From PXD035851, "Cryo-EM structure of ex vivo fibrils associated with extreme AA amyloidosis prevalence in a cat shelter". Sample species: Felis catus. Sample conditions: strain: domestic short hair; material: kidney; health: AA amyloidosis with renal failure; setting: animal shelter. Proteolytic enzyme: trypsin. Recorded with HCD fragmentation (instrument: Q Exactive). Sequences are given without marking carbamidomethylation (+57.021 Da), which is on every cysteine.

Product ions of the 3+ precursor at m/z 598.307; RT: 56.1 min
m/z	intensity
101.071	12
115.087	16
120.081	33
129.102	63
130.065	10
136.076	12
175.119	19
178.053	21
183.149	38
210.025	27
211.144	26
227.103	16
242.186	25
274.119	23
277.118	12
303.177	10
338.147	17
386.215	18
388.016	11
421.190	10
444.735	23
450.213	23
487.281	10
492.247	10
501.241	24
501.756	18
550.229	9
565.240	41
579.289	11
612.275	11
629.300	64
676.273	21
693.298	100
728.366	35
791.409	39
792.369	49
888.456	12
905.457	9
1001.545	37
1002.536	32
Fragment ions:
y1 +R 175.119
y2 +Q 303.177
y3 +M(ox) 450.213
y4 +D 565.240
y5 +Q 693.298
y6 +V 792.369
y7 +L 905.457
y8^2 +P 501.756
b2 +LK 242.186
b6 791.409
b7 +P 888.456
b7^2 444.735
b8 +L 1001.545
y3-64 386.215
y4-64 501.241
y4-18^2 274.119
y5-64 629.300
y5-17 676.273
y5-18^2 338.147
y6-64 728.366
internal PL-28 183.149
internal PL 211.144
internal EP 227.103
internal FE 277.118
internal SWF 421.190
internal SWFE 550.229
immonium Q 101.071
immonium F 120.081
Candidates, best first: {"LKSWFEPLVQDM(ox)QR": "99%"}
Chemical formula: C81H125N21O23S | Intensity explained: 77% | Source protein: Apolipoprotein E (NOP53, A0ABI7Y5R7) | Protein positions: 481-494 | Taxon: Felis catus | Residues whose order the peaks leave open: L1-K2, S3-E6